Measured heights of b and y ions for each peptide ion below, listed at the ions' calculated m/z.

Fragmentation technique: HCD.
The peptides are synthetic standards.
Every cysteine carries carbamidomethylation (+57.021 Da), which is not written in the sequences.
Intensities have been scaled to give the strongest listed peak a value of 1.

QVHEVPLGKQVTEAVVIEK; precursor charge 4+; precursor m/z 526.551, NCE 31
147.113,0.220 "y1";
228.134,0.080 "b2";
244.658,0.080 "y4^2+";
247.622,0.080 "b4^2+";
276.155,0.480 "y2";
294.192,0.030 "y5^2+";
297.156,0.130 "b5^2+";
345.682,0.240 "b6^2+";
365.193,0.130 "b3";
389.239,0.710 "y3";
488.308,1.000 "y4";
494.236,0.460 "b4";
494.782,0.020 "b9^2+";
504.299,0.330 "y14^3+";
558.812,0.120 "b10^2+";
587.376,0.440 "y5";
593.304,0.870 "b5";
608.346,0.140 "b11^2+";
622.366,0.030 "y11^2+";
650.877,0.270 "y12^2+";
658.413,0.440 "y6";
658.870,0.060 "b12^2+";
690.357,0.060 "b6";
707.419,0.210 "y13^2+";
723.391,0.150 "b13^2+";
755.946,0.380 "y14^2+";
758.910,0.120 "b14^2+";
787.456,0.320 "y7";
803.441,0.080 "b7";
808.444,0.020 "b15^2+";
860.462,0.070 "b8";
888.504,0.220 "y8";
987.572,0.120 "y9";
988.557,0.080 "b9";
1115.631,0.070 "y10";
1116.616,0.060 "b10"

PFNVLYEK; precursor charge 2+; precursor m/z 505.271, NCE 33
147.113,0.360 "y1";
245.128,0.350 "b2";
276.155,0.180 "y2";
359.171,0.500 "b3";
439.219,0.730 "y3";
458.240,0.310 "b4";
552.303,0.560 "y4";
571.324,0.170 "b5";
651.371,0.210 "y5";
734.387,0.060 "b6";
765.414,0.840 "y6";
912.483,1.000 "y7"

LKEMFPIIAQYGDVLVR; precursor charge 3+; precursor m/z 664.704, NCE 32
175.119,0.200 "y1";
242.186,0.060 "b2";
274.187,0.080 "y2";
371.229,0.030 "b3";
373.699,0.150 "b6^2+";
387.271,0.130 "y3";
411.229,0.060 "y7^2+";
430.241,0.030 "b7^2+";
486.340,0.310 "y4";
486.783,0.070 "b8^2+";
502.269,0.060 "b4";
522.302,0.020 "b9^2+";
601.367,0.190 "y5";
649.338,0.230 "b5";
658.388,1.000 "y6";
672.388,0.050 "y12^2+";
696.373,0.020 "b12^2+";
746.391,0.120 "b6";
821.452,0.960 "y7";
859.475,0.580 "b7";
949.510,0.420 "y8";
1020.547,0.420 "y9";
1043.596,0.100 "b9";
1133.631,0.110 "y10";
1171.654,0.070 "b10"

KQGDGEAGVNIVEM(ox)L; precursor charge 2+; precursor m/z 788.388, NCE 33
132.102,0.120 "y1";
257.161,0.040 "b2";
279.137,1.000 "y2";
408.180,0.250 "y3";
421.704,0.070 "b9^2+";
429.209,0.130 "b4";
478.725,0.270 "b10^2+";
486.231,0.030 "b5";
507.248,0.080 "y4";
535.267,0.330 "b11^2+";
584.801,0.050 "b12^2+";
615.273,0.170 "b6";
620.332,0.020 "y5";
649.323,0.030 "b13^2+";
686.310,0.160 "b7";
743.332,0.180 "b8";
842.400,0.330 "b9";
956.443,0.580 "b10";
1069.527,0.390 "b11";
1168.596,0.200 "b12";
1297.638,0.090 "b13"

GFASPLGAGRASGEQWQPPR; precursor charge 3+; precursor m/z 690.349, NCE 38
175.119,0.260 "y1";
205.097,0.480 "b2";
272.172,0.030 "y2";
276.134,0.200 "b3";
363.166,0.050 "b4";
369.224,0.370 "y3";
497.283,0.040 "y4";
656.331,0.040 "y11^2+";
683.362,0.040 "y5";
684.842,0.090 "y12^2+";
720.361,0.130 "y13^2+";
748.871,0.610 "y14^2+";
805.413,0.460 "y15^2+";
811.421,0.120 "y6";
853.940,1.000 "y16^2+";
897.456,0.250 "y17^2+";
932.974,0.280 "y18^2+";
997.485,0.050 "y8";
1084.517,0.100 "y9";
1155.554,0.110 "y10"

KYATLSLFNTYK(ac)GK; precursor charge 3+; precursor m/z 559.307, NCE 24
147.113,0.010 "y1";
204.134,0.110 "y2";
319.679,0.050 "y5^2+";
332.687,0.020 "b6^2+";
363.203,0.020 "b3";
374.240,0.180 "y3";
376.701,0.050 "y6^2+";
389.229,0.020 "b7^2+";
450.235,0.140 "y7^2+";
462.763,0.030 "b8^2+";
464.250,0.020 "b4";
537.303,0.360 "y4";
570.308,0.090 "b10^2+";
577.334,0.090 "b5";
638.351,0.430 "y5";
664.366,0.420 "b6";
752.394,0.750 "y6";
777.451,1.000 "b7";
899.462,0.300 "y7";
924.519,0.220 "b8";
1012.546,0.020 "y8";
1038.562,0.070 "b9";
1139.609,0.020 "b10"

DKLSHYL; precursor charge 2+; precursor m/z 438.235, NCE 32
132.102,0.210 "y1";
244.129,0.270 "b2";
291.156,0.220 "b5^2+";
295.165,0.530 "y2";
357.213,0.200 "b3";
372.687,0.100 "b6^2+";
380.721,0.190 "y6^2+";
432.224,0.520 "y3";
444.245,0.070 "b4";
519.256,0.610 "y4";
581.304,1.000 "b5";
632.340,0.610 "y5";
760.435,0.190 "y6"

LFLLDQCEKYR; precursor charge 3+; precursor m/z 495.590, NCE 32
175.119,0.140 "y1";
261.160,0.610 "b2";
338.182,0.180 "y2";
374.244,0.050 "b3";
378.179,0.050 "y5^2+";
442.208,0.230 "y6^2+";
466.277,0.160 "y3";
499.722,0.680 "y7^2+";
556.264,1.000 "y8^2+";
595.320,0.150 "y4";
612.806,0.910 "y9^2+";
686.340,0.240 "y10^2+";
755.350,0.280 "y5";
883.409,0.210 "y6";
998.436,0.510 "y7";
1111.520,0.180 "y8"

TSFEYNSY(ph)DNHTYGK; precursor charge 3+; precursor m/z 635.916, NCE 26
147.113,0.150 "y1";
189.087,0.320 "b2";
204.134,0.140 "y2";
367.198,0.100 "y3";
465.198,0.110 "b4";
468.245,0.050 "y4";
582.721,0.270 "y9^2+";
639.743,0.400 "y10^2+";
721.275,1.000 "y11^2+";
785.796,0.490 "y12^2+";
834.374,0.050 "y7";
851.807,0.040 "b13^2+";
859.330,0.910 "y13^2+";
902.846,0.260 "y14^2+";
1164.436,0.090 "y9";
1278.479,0.050 "y10"